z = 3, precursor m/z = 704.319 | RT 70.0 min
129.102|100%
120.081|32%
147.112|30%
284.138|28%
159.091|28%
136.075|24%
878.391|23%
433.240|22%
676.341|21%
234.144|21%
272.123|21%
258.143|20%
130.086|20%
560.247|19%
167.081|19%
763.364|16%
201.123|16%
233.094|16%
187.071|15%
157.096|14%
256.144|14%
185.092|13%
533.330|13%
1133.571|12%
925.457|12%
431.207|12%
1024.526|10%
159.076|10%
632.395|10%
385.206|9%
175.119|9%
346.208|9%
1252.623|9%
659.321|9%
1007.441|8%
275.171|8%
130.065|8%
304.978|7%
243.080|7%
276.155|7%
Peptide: MKPWFEVGEEN[Deamidated]SGWSAQK (90%)
Calculated monoisotopic mass: 2109.9466 Da | Explained intensity: 54% | Cleavages seen: 8 of 17 | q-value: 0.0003 | Source protein: General vesicular transport factor p115 (Uso1, Q9Z1Z0) | Taxon: Mus musculus | Neutral mass: 2109.935 Da | Order taken from the database: M1-E9, G13-W14
Assigned peaks:
129.102|100% y1-H2O
120.081|32% immonium F
147.112|30% y1
284.138|28% none
159.091|28% immonium W
136.075|24% none
878.391|23% y8
433.240|22% y4
676.341|21% y6
234.144|21% none
272.123|21% none
258.143|20% y2-NH3
130.086|20% y1-NH3
560.247|19% internal PWFE
167.081|19% none
763.364|16% y7
201.123|16% none
233.094|16% none
187.071|15% none
157.096|14% none
256.144|14% none
185.092|13% none
533.330|13% none
1133.571|12% none
925.457|12% none
431.207|12% internal PWF
1024.526|10% none
159.076|10% none
632.395|10% none
385.206|9% none
175.119|9% none
346.208|9% y3
1252.623|9% none
659.321|9% y6-NH3
1007.441|8% y9
275.171|8% y2
130.065|8% none
304.978|7% none
243.080|7% none
276.155|7% none

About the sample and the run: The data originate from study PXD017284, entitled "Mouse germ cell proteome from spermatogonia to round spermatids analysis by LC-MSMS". The sample was prepared from Mus musculus. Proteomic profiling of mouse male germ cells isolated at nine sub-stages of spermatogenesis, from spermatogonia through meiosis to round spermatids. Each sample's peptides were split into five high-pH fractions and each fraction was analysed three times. The sample: material: male germ cells; fraction: fraction 2. Protein digestion was performed with trypsin. The instrument was Q Exactive HF, and the fragmentation method was HCD.